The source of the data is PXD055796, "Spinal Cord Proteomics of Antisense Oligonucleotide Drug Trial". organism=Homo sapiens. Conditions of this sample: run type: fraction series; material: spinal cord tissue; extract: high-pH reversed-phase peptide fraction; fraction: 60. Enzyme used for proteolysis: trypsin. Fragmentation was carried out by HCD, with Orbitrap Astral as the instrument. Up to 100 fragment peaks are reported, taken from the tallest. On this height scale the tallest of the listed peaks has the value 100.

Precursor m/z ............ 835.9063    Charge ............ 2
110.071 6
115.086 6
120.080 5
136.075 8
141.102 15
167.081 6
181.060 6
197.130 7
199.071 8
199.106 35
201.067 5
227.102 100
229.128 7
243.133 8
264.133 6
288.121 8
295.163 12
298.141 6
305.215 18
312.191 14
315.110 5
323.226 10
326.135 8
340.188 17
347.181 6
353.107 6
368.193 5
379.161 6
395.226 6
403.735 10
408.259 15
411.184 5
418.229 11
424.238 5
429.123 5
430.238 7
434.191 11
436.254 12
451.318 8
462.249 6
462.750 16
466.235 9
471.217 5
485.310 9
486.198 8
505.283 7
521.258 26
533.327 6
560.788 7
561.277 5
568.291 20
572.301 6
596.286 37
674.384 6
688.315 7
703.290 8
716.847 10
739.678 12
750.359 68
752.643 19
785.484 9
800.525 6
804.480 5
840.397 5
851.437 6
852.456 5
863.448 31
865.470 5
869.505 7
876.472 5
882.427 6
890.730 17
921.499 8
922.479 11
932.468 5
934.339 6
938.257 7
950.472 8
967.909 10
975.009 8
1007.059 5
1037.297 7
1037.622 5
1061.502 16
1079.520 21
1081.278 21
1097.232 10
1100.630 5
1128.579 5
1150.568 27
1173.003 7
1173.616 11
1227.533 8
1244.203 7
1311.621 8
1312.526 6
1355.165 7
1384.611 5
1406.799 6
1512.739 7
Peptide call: [+304.2071]-MC[+57.0215]PGLSEAPELY, 99%
Error: -2.1 ppm
Explained intensity: 34%
Bonds covered: 8 of 11
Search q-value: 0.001
Fragment matches: 136.075 -> Imm-Y; 288.121 -> int(SEA); 295.163 -> y2; 298.141 -> int(EAP); 305.215 -> whole tag; 315.110 -> int(C[+57.0215]PG); 340.188 -> int(PEL); 408.259 -> a1; 436.254 -> b1; 521.258 -> y4; 568.291 -> a2; 596.286 -> b2; 750.359 -> b4; 863.448 -> b5; 922.479 -> a6; 932.468 -> b6-H2O; 950.472 -> b6; 1061.502 -> b7-H2O; 1079.520 -> b7; 1150.568 -> b8